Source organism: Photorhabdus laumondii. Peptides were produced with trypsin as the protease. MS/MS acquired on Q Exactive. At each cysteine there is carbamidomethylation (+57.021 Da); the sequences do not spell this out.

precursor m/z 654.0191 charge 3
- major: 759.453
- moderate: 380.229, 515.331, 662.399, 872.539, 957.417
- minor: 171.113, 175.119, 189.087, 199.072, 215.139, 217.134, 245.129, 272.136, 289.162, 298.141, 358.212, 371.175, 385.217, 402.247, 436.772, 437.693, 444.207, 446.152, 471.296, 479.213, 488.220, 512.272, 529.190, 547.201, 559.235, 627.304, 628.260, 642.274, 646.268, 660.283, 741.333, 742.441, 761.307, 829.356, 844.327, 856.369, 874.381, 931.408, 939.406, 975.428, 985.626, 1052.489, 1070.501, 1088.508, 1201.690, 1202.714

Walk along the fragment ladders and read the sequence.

At charge 3+, a precursor m/z of 654.0191 gives a neutral mass of 1959.035 Da.

y ladder (C-terminus first), start = water + proton (19.018):
y1 175.119: +156.101 = R
y2 289.162: +114.043 = N
y3 402.247: +113.085 = L/I
y4 515.331: +113.084 = L/I
y5 662.399: +147.068 = F
y6 759.453: +97.054 = P
y7 872.539: +113.086 = L/I
y8 985.626: +113.087 = L/I
y10 1201.690: +216.064 = a gap that may be D + T, or E + S (this step gives no order)
Taking the last y ion from MH+ leaves 758.35 = an unread stretch

b series | from N-terminus | start H+ (1.007):
b2 171.113: +170.106 = a gap that may be A + V, or G + L/I (this step gives no order)
b 444.207: +273.094 = a gap that may be S + W (this step gives no order)
b 559.235: +115.028 = D
b 660.283: +101.048 = T
b 874.381: +214.098 = a gap that may be D + V (this step gives no order)
b 975.428: +101.047 = T
b 1088.508: +113.080 = L/I

Given the precursor mass, the b ion at 660.283 and the y ion at 1201.690 break bonds that are 99.08 apart: V
Given the precursor mass, the b ion at 874.381 and the y ion at 1201.690 break bonds that are 115.02 apart: D

Together the steps give <gap 170.106><gap 273.094>DTVDTLLPFLLNR, with each open stretch written as its mass. Any L could be I.

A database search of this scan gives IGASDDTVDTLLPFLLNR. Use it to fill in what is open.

IG weighs 170.106, for the gap of 170.106.
ASD weighs 273.096, for the gap of 273.094.
Calculated mass 1959.031 Da; observed 1959.035 Da.

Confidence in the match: 0.99
Annotated peaks:
759.453 → y6
380.229 → y6++
957.417 → b10-H2O
515.331 → y4
662.399 → y5
872.539 → y7
975.428 → b10
217.134 → internal PF-CO
874.381 → b9
245.129 → internal PF
402.247 → y3
1070.501 → b11-H2O
358.212 → internal LPF
175.119 → y1
1088.508 → b11
642.274 → b7-H2O
660.283 → b7
289.162 → y2
171.113 → b2
436.772 → y7++
559.235 → b6
985.626 → y8
1201.690 → y10
856.369 → b9-H2O
272.136 → y2-NH3
444.207 → b5
471.296 → internal LLPF
385.217 → y3-NH3
215.139 → internal TL